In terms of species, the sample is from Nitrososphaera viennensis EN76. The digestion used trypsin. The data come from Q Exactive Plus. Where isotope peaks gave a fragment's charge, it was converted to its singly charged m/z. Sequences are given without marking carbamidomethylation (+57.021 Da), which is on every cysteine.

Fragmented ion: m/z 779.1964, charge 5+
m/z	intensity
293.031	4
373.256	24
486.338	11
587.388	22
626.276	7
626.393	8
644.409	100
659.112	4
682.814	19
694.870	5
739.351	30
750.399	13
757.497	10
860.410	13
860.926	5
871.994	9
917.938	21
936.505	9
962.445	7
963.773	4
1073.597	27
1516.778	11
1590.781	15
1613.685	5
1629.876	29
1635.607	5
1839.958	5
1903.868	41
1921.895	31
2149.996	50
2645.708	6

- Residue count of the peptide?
  Its length is 35 residues.

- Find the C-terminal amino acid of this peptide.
  The residue is arginine (R).

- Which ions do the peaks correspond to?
  373.256 y3 +VVR, 486.338 y4 +I, 587.388 y5 +T, 644.409 y6 +G, 757.497 y7 +L, 1073.597 y10 +SND, 1516.778 y14, 1629.876 y15 +L, 871.994 y16^2+ +I, 936.505 y17^2+ +E, 626.276 b11^2+, 682.814 b12^2+ +L, 739.351 b13^2+ +L, 1590.781 b14 +L, 860.410 b15^2+ +E, 917.938 b16^2+ +D, 1921.895 b17 +S, 2149.996 b19 +VE, 626.393 y6-H2O, 750.399 y14-NH3^2+, 1903.868 b17-H2O

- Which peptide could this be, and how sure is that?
  GNLHGFDQHMNLLLEDSVEILEEGKSNDLGTIVVR, probability 0.99

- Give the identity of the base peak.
  You are looking at y6 at m/z 644.409, which corresponds to the last 6 residues (GTIVVR), charge 1+.